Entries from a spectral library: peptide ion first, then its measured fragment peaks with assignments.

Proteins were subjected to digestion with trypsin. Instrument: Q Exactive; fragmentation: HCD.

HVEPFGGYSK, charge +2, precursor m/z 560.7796
101.072|13
102.056|9 [immonium E]
109.029|4
110.072|49 [immonium H]
111.045|4
112.088|3
113.060|3
115.087|4
116.071|3
120.081|17 [immonium F]
125.060|3
127.039|5
129.066|5
129.103|35 [y1-H2O]
130.087|10 [y1-NH3]
133.043|4
133.061|5
136.076|26 [immonium Y]
138.067|4
141.055|26
141.103|4
143.118|4
147.113|15 [y1]
155.071|100
155.081|4
155.118|4
157.097|3
157.134|3
159.066|11
159.077|4
159.092|3
164.119|3
167.082|3
169.098|5
171.077|3
171.113|4
173.081|17
173.129|25
175.119|21
177.076|5
178.054|4
183.077|4
185.092|4
185.129|3
185.165|12
186.124|4
187.107|4
191.092|11
191.118|9
197.129|8
201.087|3
201.124|13
204.135|4
209.140|35 [a2]
212.103|8
213.088|4
213.160|6
214.120|4
215.140|7
216.136|4 [y2-H2O]
219.114|8
226.119|5
230.114|9
234.145|11 [y2]
237.135|24 [b2]
244.165|3
274.018|3
275.173|3
288.204|3
304.162|4
343.162|3
348.168|14 [b3-H2O]
366.178|5 [b3]
454.232|3 [y4]
470.204|4
471.292|3
511.254|7 [y5]
531.286|3
551.782|3
615.786|3
678.353|3
724.336|6 [b7]
745.375|5
755.373|14 [y7]
774.370|4
788.381|3
859.409|3 [a8]
861.389|4
866.405|10 [y8-H2O]
874.427|3
884.415|13 [y8]
887.400|4 [b8]
903.411|5
906.448|3
907.430|3
909.468|6
919.494|7
920.467|3
983.490|7 [y9]
984.478|3
Assignment confidence: 0.99

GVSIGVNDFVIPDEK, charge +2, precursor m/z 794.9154
101.071|3
102.056|3 [immonium E]
110.072|3
111.045|2
115.087|2
120.081|12 [immonium F]
129.103|27 [a2]
130.086|3 [y1-NH3]
133.086|11
136.076|8
143.118|2 [int(IG-CO)]
147.113|5 [y1]
155.070|5
155.119|2
157.097|17 [b2]
159.092|3
166.123|2
169.098|2 [int(VS-H2O)]
169.134|2
171.114|2 [int(IG)]
173.129|15 [int(SI-CO)]
175.119|3
177.113|2
179.038|3
183.113|2 [int(SI-H2O)]
183.149|3 [int(IP-CO)]
187.108|4 [int(VS)]
197.129|4
199.108|4
201.124|9 [int(SI)]
211.145|2 [int(IP)]
213.088|3 [int(PD)]
216.099|2
217.135|2
218.151|2
223.109|2
226.119|20 [b3-H2O]
227.103|3
229.119|2
240.135|3
244.130|30 [b3]
244.168|2
258.145|14 [y2-H2O]
270.181|2 [int(IGV)]
276.156|21 [y2]
283.142|2
294.145|2
294.182|2
311.208|6
326.172|3 [int(IPD)]
329.219|4 [a4]
339.205|6 [b4-H2O]
341.183|13
342.131|7 [int(PDE)]
345.155|3
351.202|2
357.213|3 [b4]
360.141|2
362.173|3 [int(DFV)]
368.231|2
372.225|2
377.148|5 [int(NDF)]
379.198|3
386.167|2 [int(GVND)]
391.183|6 [y3]
392.193|2
396.227|5 [b5-H2O]
409.210|2
414.234|3 [b5]
443.262|4
470.227|5 [y4-H2O]
476.213|8 [int(VNDF)]
488.236|100 [y4]
495.292|3 [b6-H2O]
533.235|3
589.297|3
601.321|17 [y5]
615.275|2
632.301|5
646.320|2
673.849|2
674.340|2
700.385|5 [y6]
702.075|3
702.406|3
702.745|2
715.334|2
745.385|4
777.407|2
815.398|3
847.455|5 [y7]
884.436|2
962.473|4 [y8]
971.477|2 [b10-NH3]
1076.524|11 [y9]
1175.586|3 [y10]
1176.584|3 [y10+i]
1232.620|16 [y11]
1234.612|4
1353.614|2
Assignment confidence: 0.99

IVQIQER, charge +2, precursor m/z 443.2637
101.072|18 [immonium Q]
102.056|10 [immonium E]
110.072|46
112.087|5 [immonium R-NH3]
115.087|11
116.071|3
120.081|26
127.087|4
129.066|4
129.103|68
130.050|4
130.087|14
133.043|4
133.061|4
136.076|52
141.102|7
143.118|6
145.061|3
147.077|4
147.113|19
157.134|5
158.093|6 [y1-NH3]
159.077|3
159.113|5
169.097|6
169.134|5
171.114|4
173.129|3
175.119|28 [y1]
185.092|4
185.130|4
185.165|65 [a2]
186.091|3
187.072|4
187.109|3
197.129|12
198.124|17
200.139|6
201.123|12
204.100|4
213.088|4
213.160|16 [b2]
218.150|95
226.119|100
228.136|7
231.114|13
232.141|3
235.144|6
239.095|11
239.151|8
240.135|18
241.120|4
242.151|3
244.166|10
249.125|6
255.117|3
257.161|6
258.147|3
265.120|4
272.172|7
288.205|3
301.129|5
304.161|6 [y2]
314.173|3
328.184|12 [y5-H2O²⁺]
329.183|14
337.187|9 [y5²⁺]
341.220|6 [b3]
346.210|12
354.215|22
356.194|12
362.167|3
371.200|3
372.168|3
372.227|4
379.711|5
408.226|16
415.192|6 [y3-NH3]
425.252|7
426.236|6
432.221|15 [y3]
435.229|4
454.188|7
502.266|3
545.306|29 [y4]
582.338|5
613.303|3
630.323|26
653.406|5
655.353|8 [y5-H2O]
656.338|16 [y5-NH3]
658.352|3
660.347|7
673.365|76 [y5]
675.347|3
681.404|4
700.409|3
713.376|3
759.431|3
772.438|19 [y6]
Assignment confidence: 0.99